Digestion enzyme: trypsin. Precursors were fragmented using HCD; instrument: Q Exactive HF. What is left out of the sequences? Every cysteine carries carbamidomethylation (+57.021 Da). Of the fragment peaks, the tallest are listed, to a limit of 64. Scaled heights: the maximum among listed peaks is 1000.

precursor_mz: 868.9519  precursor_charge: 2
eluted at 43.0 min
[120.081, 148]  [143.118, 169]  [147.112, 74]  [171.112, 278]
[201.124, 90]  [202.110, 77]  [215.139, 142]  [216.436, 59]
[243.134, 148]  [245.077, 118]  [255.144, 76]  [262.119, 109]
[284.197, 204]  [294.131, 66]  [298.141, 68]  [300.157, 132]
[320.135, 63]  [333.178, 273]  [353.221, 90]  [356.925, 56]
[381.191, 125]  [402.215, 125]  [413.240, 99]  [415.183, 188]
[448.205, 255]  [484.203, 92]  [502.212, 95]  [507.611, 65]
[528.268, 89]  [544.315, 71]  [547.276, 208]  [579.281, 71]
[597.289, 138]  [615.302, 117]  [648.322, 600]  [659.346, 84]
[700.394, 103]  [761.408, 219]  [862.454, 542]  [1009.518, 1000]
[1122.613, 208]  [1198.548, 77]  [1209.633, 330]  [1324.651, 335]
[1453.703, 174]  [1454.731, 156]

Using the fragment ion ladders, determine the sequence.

With m/z 868.9519 and charge 2+, the precursor has a neutral mass of 1735.889 Da.

With water plus a proton (19.018) as the starting point, the y ladder from the C-terminus reads:
y1 147.112: +128.094 = K
y ion 333.178: +186.066 = possibly W, or A + D, or E + G (order not shown)
y ion 448.205: +115.027 = D
y ion 547.276: +99.071 = V
y ion 648.322: +101.046 = T
y ion 761.408: +113.086 = L/I
y ion 862.454: +101.046 = T
y ion 1009.518: +147.064 = F
y ion 1122.613: +113.095 = L/I
y ion 1209.633: +87.020 = S
y ion 1324.651: +115.018 = D
y ion 1453.703: +129.052 = E
From the last y ion to the intact peptide (MH+): 283.19 = a gap, left open

Starting from a proton (1.007), the b series reads from the N-terminus:
b2 171.112: +170.105 = possibly A + V, or G + L/I (order not shown)
b3 284.197: +113.085 = L/I
b4 413.240: +129.043 = E
b5 528.268: +115.028 = D
b6 615.302: +87.034 = S

From these steps alone: [170.105 Da]LEDSLFTLTVD[186.066 Da]K. Any L could be I.

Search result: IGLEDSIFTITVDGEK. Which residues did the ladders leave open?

170.105: IG, 170.106 by calculation
186.066: GE, 186.064 by calculation
The whole peptide comes to 1735.888 Da, against 1735.889 measured.

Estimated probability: 0.99
Matched peaks: immonium F = 120.08, a2 = 143.12, y1 = 147.11, b2 = 171.11, internal-SI = 201.12, internal-TI = 215.14, internal-LE = 243.13, internal-ED = 245.08, b3 = 284.20, internal-GLE = 300.16, y3 = 333.18, b4 = 413.24, internal-GLED = 415.18, y4 = 448.21, b5 = 528.27, y5 = 547.28, b6-H2O = 597.29, b6 = 615.30, y6 = 648.32, y7 = 761.41, y8 = 862.45, y9 = 1009.52, y10 = 1122.61, y11 = 1209.63, y12 = 1324.65, y13 = 1453.70